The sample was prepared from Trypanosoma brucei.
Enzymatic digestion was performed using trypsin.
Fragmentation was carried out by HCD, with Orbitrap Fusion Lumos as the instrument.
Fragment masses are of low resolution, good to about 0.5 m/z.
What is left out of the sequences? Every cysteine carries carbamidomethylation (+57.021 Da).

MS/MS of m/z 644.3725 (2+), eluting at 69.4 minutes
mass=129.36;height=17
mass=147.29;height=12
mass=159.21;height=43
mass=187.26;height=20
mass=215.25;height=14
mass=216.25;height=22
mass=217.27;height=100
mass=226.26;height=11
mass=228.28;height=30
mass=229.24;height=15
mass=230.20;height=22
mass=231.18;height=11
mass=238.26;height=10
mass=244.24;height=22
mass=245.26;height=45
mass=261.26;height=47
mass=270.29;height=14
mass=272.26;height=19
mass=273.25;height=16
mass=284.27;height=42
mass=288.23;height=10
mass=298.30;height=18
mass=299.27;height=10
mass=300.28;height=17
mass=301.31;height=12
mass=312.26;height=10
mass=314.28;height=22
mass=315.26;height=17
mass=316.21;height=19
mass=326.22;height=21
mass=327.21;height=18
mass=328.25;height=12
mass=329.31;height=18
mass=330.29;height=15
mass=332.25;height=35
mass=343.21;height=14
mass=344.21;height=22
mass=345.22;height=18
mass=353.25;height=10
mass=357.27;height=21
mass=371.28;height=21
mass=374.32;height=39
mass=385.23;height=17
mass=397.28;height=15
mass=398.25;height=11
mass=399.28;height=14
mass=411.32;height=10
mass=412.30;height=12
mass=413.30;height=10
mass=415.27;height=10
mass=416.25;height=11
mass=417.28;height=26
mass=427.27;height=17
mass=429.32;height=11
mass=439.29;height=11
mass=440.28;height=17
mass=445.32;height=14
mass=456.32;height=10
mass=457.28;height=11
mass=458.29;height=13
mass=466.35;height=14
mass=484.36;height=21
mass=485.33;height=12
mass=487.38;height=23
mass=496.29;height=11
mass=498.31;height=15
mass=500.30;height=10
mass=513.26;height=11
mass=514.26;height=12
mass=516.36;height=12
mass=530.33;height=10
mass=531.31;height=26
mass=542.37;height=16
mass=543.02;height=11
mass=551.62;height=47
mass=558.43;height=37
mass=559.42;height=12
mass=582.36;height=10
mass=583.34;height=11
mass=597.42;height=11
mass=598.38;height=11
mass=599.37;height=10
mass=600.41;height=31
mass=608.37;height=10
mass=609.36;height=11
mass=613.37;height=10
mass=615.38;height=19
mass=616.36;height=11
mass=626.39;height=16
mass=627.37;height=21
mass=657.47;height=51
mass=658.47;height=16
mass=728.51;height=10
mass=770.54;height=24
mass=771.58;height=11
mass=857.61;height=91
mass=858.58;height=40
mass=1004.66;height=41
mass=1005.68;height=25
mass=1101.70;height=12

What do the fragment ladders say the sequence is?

The precursor's neutral mass is 1286.730 Da, given m/z 644.3725 and charge 2+.

y series, C-terminal residue first, counted from water plus a proton (19.018):
y1 147.29: +128.27 = K/Q
y2 261.26: +113.97 = N
y3 374.32: +113.06 = L/I
y4 487.38: +113.06 = L/I
y5 558.43: +71.05 = A
y6 657.47: +99.04 = V
y7 770.54: +113.07 = L/I
y8 857.61: +87.07 = S
y9 1004.66: +147.05 = F
y10 1101.70: +97.04 = P
What is left from the last y ion to MH+: 186.04 = a gap consistent with W, or A + D, or E + G, or S + V

The b-ion series, read from the N-terminus, with a start of 1.007 (one proton):
b ion 187.26: +186.25 = a gap consistent with W, or A + D, or E + G, or S + V
b ion 284.27: +97.01 = P

Partial sequence: [186.25 Da]PFSLVALLN(K/Q). L = Leu or Ile.

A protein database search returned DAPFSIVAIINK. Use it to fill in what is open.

DA accounts for the 186.25 gap (calc. 186.064).
The whole peptide comes to 1286.723 Da, against 1286.730 measured.

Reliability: confident, 99%
Assignments: y1+ at 147.29 | y2+ at 261.26 | y3+ at 374.32 | y4+ at 487.38 | y5+ at 558.43 | y6+ at 657.47 | y6++ at 329.31 | y7+ at 770.54 | y8+ at 857.61 | y9+ at 1004.66 | y10+ at 1101.70 | y10++ at 551.62 | b2+ at 187.26 | b3+ at 284.27 | y2-NH3+ at 244.24 | y3-NH3+ at 357.27 | b5-H2O+ at 500.30 | b6-H2O+ at 613.37 | a2+ at 159.21 | y5+ iso1 at 559.42 | y6+ iso1 at 658.47 | y7+ iso1 at 771.58 | y8+ iso1 at 858.58 | y9+ iso1 at 1005.68